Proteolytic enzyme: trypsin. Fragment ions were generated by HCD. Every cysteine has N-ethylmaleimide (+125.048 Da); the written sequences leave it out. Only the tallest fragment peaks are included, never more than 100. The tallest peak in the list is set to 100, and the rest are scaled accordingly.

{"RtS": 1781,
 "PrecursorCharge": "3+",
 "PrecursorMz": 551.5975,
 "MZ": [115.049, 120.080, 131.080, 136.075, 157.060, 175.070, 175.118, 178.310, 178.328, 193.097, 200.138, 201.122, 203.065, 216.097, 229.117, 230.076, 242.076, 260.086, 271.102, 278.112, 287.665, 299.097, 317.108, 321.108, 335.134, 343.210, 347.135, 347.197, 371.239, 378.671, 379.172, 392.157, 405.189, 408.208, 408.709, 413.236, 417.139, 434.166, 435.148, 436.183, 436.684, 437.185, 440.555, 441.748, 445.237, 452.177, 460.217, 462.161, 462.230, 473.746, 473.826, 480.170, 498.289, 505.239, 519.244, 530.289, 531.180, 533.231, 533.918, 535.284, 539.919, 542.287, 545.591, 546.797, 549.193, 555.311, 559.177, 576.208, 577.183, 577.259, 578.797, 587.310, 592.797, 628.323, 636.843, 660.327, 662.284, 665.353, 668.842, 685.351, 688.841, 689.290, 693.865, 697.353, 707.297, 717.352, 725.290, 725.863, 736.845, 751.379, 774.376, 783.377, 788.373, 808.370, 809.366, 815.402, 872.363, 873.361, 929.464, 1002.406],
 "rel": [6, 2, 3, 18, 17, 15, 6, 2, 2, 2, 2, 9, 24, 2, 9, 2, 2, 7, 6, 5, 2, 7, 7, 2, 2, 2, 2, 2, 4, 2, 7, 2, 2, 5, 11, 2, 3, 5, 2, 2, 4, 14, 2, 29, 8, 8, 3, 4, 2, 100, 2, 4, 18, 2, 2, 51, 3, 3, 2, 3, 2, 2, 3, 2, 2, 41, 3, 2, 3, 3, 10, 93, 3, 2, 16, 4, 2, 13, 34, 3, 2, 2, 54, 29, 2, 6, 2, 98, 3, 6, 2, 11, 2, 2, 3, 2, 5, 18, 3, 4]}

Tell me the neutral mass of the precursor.
1651.771 Da, found by subtracting 1.00728 from the m/z and multiplying the difference by 3.

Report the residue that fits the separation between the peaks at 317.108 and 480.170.
The separation is 163.062, consistent with tyrosine (Y) at residue mass 163.063.

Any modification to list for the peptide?
Yes. Modification list: oxidation on M10.

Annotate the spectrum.
y1 +R = 175.118; y3 +PV = 371.239; y6^2 +TGR = 343.210; y8^2 +GM(+15.99) = 445.237; y9^2 +G = 473.746; y10^2 +L = 530.289; y11^2 +N = 587.310; y12^2 +Y = 668.842; y13^2 +G = 697.353; y14^2 +G = 725.863; y15^2 +D = 783.377; b2 +SD = 203.065; b3 +G = 260.086; b4 +G = 317.108; b5 +Y = 480.170; b7 +NL = 707.297; y7-NH3^2 = 408.208; y8-CH4SO^2 = 413.236; y9-NH3 = 929.464; y9-CH4SO^2 = 441.748; y10-CH4SO^2 = 498.289; y11-CH4SO^2 = 555.311; y11-NH3^2 = 578.797; y12-CH4SO^2 = 636.843; y12-NH3^2 = 660.327; y13-CH4SO^2 = 665.353; y13-NH3^2 = 688.841; y14-CH4SO^2 = 693.865; y14-NH3^2 = 717.352; y15-CH4SO^2 = 751.379; y15-H2O^2 = 774.376; b3-H2O = 242.076; b4-H2O = 299.097; b5-H2O = 462.161; b6-H2O = 576.208; b6-NH3 = 577.183; b7-H2O = 689.290; a2 = 175.070; a5 = 452.177; parent-H2O^3 = 545.591; internal GG = 115.049; internal DGG = 230.076; internal YN = 278.112; internal GYN = 335.134; internal GGYN = 392.157; Y immonium = 136.075

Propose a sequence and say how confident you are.
SDGGYNLGGM(+15.99)TGRPVR
Confidence in the match: almost certain
Close rivals: none

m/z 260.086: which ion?
The signal at m/z 260.086 is annotated b3: the first 3 residues (SDG), charge 1+.